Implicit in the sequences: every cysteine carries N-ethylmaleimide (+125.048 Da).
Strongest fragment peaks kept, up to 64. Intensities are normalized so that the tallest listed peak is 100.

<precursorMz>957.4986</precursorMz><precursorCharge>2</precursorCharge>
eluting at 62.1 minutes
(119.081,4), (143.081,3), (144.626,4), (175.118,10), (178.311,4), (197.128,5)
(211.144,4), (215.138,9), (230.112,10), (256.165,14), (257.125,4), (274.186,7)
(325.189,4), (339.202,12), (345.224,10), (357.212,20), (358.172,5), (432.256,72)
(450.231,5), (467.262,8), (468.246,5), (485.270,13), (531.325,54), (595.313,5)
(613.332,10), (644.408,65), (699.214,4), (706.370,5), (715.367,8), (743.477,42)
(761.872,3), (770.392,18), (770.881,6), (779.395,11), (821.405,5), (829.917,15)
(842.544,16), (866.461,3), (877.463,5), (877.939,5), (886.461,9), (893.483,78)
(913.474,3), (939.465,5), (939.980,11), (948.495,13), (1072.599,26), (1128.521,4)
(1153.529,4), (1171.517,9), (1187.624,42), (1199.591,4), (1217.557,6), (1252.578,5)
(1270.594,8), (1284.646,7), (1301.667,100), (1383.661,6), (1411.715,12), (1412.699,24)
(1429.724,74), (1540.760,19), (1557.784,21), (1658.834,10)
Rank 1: AALTQQNDDDVVIVSAVR
Certainty: 99%
Modified residues: none
Explained intensity: 84%
Cleavages seen: 15 of 17
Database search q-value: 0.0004
Stretches of unproven order: none
Assignments:
- b2, 143.081
- y1, 175.118
- int(LT-H2O), 197.128
- int(LT), 215.138
- int(TQ), 230.112
- b3, 256.165
- int(QQ), 257.125
- y2, 274.186
- b4-H2O, 339.202
- y3, 345.224
- b4, 357.212
- int(TQQ), 358.172
- y4, 432.256
- b5-H2O, 467.262
- b5-NH3, 468.246
- b5, 485.270
- y5, 531.325
- b6-H2O, 595.313
- b6, 613.332
- y6, 644.408
- y13++, 715.367
- y7, 743.477
- y14-H2O++, 770.392
- y14-NH3++, 770.881
- y14++, 779.395
- y15-NH3++, 821.405
- y15++, 829.917
- y8, 842.544
- y16-H2O++, 877.463
- y16++, 886.461
- y17-NH3++, 913.474
- precursor-H2O++, 948.495
- y10, 1072.599
- b11, 1171.517
- y11, 1187.624
- b12-H2O, 1252.578
- b12, 1270.594
- y12-NH3, 1284.646
- y12, 1301.667
- b13, 1383.661
- y13-H2O, 1411.715
- y13-NH3, 1412.699
- y13, 1429.724
- y14-NH3, 1540.760
- y14, 1557.784
- y15, 1658.834

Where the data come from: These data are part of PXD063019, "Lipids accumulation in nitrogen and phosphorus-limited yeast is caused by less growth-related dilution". Species listed for the study: Yarrowia lipolytica and Rhodotorula toruloides. Sample details: strain: IFO0880; material: cells; method: label-free data-dependent acquisition, Orbitrap Fusion Lumos. Digestion of the proteins employed trypsin. Dissociation method: HCD.